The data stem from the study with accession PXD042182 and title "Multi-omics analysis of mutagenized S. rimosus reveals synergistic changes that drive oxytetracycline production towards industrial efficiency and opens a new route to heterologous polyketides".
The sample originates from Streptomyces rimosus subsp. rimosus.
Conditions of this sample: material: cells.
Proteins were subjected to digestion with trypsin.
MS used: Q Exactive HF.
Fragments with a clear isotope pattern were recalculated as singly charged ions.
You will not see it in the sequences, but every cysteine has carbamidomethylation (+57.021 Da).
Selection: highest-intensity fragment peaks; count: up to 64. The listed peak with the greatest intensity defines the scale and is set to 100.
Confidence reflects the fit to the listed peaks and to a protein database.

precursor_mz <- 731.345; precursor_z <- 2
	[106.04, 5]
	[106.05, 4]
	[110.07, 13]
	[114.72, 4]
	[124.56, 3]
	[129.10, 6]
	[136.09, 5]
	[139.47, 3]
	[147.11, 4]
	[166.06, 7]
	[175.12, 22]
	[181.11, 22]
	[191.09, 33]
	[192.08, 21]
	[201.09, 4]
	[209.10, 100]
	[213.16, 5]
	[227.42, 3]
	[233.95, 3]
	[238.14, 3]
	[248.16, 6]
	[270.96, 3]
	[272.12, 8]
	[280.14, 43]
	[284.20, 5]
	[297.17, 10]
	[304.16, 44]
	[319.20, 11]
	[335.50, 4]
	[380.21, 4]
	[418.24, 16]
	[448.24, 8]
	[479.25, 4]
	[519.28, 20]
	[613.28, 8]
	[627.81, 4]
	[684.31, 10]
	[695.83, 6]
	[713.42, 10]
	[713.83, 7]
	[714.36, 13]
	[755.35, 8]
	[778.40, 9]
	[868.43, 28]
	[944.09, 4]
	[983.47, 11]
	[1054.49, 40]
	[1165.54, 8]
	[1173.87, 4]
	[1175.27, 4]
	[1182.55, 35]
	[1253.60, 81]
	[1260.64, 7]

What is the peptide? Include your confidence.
{"AHAQADLAAHGDER": "confident, 99%"}

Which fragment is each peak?
175.12 → y1 +R
304.16 → y2 +E
613.28 → y5 +HGD
684.31 → y6 +A
755.35 → y7 +A
868.43 → y8 +L
983.47 → y9 +D
1054.49 → y10 +A
1182.55 → y11 +Q
1253.60 → y12 +A
695.83 → y13^2 +H
209.10 → b2 +AH
280.14 → b3 +A
1165.54 → y11-NH3
181.11 → a2
110.07 → immonium H

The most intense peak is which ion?
The identity of the m/z 209.10 peak is b2: the first 2 residues (AH), charge 1+.